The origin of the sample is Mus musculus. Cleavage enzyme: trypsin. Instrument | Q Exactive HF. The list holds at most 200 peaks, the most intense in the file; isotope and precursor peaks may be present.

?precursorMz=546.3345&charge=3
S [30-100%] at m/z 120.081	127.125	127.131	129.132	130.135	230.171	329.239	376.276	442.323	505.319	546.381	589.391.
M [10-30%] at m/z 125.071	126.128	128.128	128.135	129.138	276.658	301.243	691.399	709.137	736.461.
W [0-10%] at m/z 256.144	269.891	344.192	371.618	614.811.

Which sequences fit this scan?
[TMT6plex]-VIFFLPWEK[TMT6plex]
Confidence: almost certain
Other contenders: -

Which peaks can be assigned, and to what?
376.276: y1, 505.319: y2, 691.399: y3, 329.239: b1, 442.323: b2, 589.391: b3, 736.461: b4, 301.243: a1, 120.081: immonium F, 230.171: whole tag, 126.128: reporter, 127.125: reporter, 127.131: reporter, 128.128: reporter, 128.135: reporter, 129.132: reporter, 129.138: reporter, 130.135: reporter